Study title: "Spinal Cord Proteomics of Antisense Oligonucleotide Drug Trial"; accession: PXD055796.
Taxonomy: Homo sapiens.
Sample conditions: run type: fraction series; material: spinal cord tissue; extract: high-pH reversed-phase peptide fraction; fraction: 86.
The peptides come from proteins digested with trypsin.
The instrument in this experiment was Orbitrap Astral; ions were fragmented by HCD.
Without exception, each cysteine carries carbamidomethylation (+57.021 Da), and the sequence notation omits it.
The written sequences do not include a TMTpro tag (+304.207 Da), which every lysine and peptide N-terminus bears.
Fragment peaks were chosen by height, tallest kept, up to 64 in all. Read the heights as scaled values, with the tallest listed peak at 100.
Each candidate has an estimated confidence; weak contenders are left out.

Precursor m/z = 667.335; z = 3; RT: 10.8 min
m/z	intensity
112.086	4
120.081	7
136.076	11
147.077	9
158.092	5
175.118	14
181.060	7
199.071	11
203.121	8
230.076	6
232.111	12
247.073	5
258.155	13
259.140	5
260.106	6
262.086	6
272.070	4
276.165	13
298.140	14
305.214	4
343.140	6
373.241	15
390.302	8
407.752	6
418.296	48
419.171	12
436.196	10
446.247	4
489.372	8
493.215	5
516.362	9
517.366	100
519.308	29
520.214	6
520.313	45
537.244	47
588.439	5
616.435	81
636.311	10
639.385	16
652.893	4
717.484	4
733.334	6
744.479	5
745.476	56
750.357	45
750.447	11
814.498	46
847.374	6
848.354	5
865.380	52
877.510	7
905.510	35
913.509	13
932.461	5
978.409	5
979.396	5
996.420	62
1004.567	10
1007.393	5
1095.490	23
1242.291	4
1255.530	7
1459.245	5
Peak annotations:
ion	m/z
b2	517.37
b3	616.44
y8	996.42
b4	745.48
y7	865.38
b1	418.30
y4	537.24
y6	750.36
b5	905.51
y9	1095.49
y1	175.12
y2	276.17
y2-H2O	258.16
int CV-CO	232.11
y3-NH3	419.17
y3	436.20
y5	636.31
b6	1004.57
a1	390.30
a2	489.37
a5	877.51
y10	1255.53
int TC	262.09
int CV	260.11
int N[+0.9840]N	230.08
y6-NH3	733.33
y7-H2O	847.37
y4-NH3	520.21
int MN[+0.9840]	247.07
y8-NH3	979.40
y7-NH3	848.35
y1-NH3	158.09
y2-NH3	259.14
y8-H2O	978.41
a3	588.44
a4	717.48
imm(R-NH3)	112.09
intact tag	305.21
Potential peptides:
#1 LVVECVMN[+0.9840]NVTCTR - firm
Formula: C76[13C]7H143N21[15N]2O27S3
Calculated monoisotopic mass: 1998.9861 Da
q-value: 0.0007